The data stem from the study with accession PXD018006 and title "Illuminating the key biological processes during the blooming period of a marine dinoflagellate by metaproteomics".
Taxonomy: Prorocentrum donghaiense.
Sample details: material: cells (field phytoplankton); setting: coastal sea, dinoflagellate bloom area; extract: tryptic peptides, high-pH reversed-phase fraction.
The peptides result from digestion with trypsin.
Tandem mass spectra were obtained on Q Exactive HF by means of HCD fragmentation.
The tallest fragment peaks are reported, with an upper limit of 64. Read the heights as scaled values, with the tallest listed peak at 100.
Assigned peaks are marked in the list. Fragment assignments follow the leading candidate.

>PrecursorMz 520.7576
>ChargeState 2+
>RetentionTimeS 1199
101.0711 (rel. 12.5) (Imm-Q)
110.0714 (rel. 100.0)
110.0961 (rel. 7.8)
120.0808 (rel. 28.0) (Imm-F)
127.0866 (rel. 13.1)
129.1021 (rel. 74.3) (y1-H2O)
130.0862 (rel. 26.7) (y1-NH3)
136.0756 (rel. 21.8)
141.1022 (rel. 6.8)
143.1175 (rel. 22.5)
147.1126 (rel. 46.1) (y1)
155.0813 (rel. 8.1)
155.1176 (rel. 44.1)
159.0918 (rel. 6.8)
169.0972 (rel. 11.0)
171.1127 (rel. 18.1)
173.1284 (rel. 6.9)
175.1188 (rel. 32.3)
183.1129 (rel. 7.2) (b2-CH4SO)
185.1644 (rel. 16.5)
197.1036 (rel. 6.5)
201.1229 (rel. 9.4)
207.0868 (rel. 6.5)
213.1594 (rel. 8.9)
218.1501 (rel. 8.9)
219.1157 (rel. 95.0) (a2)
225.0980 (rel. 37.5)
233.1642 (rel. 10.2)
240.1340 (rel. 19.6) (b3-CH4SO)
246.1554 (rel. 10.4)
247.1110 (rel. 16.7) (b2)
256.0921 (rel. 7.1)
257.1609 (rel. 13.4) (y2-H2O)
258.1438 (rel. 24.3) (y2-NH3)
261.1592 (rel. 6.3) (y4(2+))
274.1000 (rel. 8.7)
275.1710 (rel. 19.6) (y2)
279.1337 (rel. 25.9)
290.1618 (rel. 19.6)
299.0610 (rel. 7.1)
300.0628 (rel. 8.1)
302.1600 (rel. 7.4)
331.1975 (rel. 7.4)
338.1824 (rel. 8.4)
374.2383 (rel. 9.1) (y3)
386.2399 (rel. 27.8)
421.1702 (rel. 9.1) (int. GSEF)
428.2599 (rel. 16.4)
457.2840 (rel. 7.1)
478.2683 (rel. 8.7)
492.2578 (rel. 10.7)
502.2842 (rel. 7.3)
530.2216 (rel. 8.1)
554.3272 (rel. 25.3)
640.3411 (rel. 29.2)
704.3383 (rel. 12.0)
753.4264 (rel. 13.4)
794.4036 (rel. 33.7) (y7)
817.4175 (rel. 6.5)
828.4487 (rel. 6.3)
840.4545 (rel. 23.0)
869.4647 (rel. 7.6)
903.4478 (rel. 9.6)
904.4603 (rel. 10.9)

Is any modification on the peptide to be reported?
Yes, modified as follows: oxidation on M1.

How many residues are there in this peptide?
Residues: 9.

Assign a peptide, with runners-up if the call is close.
M(ox)VGSEFVQK (0.99)